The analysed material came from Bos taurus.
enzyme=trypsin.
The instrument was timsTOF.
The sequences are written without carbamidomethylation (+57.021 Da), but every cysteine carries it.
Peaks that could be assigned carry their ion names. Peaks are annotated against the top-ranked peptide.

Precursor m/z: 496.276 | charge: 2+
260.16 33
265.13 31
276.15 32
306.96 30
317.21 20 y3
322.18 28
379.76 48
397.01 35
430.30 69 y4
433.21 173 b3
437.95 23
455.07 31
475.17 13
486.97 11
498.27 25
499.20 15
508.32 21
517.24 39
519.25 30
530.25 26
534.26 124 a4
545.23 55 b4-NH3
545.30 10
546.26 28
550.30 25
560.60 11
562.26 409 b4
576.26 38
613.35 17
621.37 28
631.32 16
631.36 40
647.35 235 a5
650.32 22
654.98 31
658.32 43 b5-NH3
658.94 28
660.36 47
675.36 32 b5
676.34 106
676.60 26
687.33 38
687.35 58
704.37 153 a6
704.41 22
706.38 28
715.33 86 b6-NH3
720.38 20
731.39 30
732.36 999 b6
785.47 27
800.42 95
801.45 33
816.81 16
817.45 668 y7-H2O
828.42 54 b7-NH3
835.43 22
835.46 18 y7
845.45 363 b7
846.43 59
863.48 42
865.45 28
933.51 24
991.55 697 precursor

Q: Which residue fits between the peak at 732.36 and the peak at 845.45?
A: The gap is 113.09, which matches leucine or isoleucine (L/I), residue mass 113.08.

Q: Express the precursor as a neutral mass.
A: The expression (m/z − 1.00728) × 2 evaluates to 990.537 Da.

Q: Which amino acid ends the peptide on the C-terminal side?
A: Lysine, i.e. K.

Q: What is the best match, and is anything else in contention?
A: RFEELGIK (90%)

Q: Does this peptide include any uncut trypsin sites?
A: Missed cleavage count: 1; located after R1.

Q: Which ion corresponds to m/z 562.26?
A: m/z 562.26, ion b4, the first 4 residues (RFEE), charge 1+.

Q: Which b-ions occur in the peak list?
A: b3, b4, b5, b6 and b7.